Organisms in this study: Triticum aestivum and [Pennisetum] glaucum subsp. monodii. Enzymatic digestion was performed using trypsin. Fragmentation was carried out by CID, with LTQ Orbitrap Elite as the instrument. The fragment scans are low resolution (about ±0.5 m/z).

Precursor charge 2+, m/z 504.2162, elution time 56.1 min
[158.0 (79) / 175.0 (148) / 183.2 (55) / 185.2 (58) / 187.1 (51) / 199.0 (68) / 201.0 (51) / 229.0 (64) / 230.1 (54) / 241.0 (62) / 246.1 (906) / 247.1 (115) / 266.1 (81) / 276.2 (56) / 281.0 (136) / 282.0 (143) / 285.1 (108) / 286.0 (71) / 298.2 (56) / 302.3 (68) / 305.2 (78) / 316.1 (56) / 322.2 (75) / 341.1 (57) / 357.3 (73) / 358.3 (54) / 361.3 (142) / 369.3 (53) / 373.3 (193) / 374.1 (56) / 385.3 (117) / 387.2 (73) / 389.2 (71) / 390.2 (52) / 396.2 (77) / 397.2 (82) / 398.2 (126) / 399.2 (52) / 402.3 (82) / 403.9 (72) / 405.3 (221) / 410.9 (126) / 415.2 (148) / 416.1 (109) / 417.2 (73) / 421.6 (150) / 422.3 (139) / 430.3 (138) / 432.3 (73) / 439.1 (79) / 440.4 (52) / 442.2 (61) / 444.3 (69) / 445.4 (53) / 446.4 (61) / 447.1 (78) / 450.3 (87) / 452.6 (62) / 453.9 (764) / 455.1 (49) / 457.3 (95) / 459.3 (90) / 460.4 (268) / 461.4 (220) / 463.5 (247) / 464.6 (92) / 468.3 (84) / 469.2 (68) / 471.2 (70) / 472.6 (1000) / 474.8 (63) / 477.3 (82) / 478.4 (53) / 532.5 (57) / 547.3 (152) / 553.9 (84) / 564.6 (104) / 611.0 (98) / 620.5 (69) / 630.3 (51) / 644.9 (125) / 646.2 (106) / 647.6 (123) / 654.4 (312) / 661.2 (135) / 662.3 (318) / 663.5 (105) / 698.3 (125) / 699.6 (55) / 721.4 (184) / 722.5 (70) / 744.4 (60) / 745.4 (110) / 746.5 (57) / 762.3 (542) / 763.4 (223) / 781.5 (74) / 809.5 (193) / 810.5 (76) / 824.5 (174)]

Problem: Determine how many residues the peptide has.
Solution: 8 residues.

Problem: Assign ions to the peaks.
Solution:
m/z 175.0: y1
m/z 199.0: b2
m/z 246.1: y2
m/z 361.3: y3
m/z 405.3: y6(2+)
m/z 453.9: y7(2+)
m/z 547.3: y4
m/z 662.3: y5
m/z 663.5: y5 isotope
m/z 744.4: b6-H2O
m/z 762.3: b6
m/z 763.4: b6 isotope
m/z 809.5: y6
m/z 810.5: y6 isotope

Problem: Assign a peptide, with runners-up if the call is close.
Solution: TPM(ox)DWDAR
Assignment confidence: 99%

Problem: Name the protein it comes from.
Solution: Protein kinase domain-containing protein (CFC21_041441, A0A9R1JU98, Triticum aestivum), residues 466 to 473; it is shared, with other genes numbering 6.

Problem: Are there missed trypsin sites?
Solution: No site was missed.